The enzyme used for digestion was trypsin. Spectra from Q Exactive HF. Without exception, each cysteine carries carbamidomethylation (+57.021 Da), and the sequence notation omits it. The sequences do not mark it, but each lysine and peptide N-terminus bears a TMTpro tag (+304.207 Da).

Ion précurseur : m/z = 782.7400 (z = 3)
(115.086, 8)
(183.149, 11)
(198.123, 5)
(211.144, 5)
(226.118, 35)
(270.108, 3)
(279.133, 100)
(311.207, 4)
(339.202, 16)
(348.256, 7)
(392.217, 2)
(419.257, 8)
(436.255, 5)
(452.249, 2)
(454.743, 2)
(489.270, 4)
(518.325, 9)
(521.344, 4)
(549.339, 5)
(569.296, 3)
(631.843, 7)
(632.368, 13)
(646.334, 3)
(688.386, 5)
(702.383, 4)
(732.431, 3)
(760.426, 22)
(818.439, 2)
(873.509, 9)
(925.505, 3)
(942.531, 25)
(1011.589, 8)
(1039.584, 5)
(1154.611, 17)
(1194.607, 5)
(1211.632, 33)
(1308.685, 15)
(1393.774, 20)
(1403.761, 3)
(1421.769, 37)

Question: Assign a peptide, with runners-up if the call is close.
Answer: NVNQLS(+79.97)PDGPLPQLPLPY (prob. 99%)

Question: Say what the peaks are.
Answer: 279.133: y2, 392.217: y3, 489.270: y4, 419.257: b1, 518.325: b2, 632.368: b3, 760.426: b4, 873.509: b5, 942.531: b6-H3PO4, 1039.584: b7-H3PO4, 1154.611: b8-H3PO4, 1211.632: b9-H3PO4, 1308.685: b10-H3PO4, 1421.769: b11-H3PO4, 732.431: a4, 183.149: PL-CO internal, 198.123: PQ-CO internal, 211.144: PL internal, 226.118: PQ internal, 270.108: PDG internal, 339.202: LPQ internal, 436.255: PLPQ internal, 549.339: PLPQL internal

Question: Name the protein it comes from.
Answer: Trafficking protein particle complex subunit 8 (Trappc8, F1M9W9), residues 659 to 676.

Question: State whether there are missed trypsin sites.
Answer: Zero missed sites.

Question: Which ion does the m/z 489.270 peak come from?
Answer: The m/z 489.270 peak is y4, meaning the last 4 residues (PLPY), charge 1+.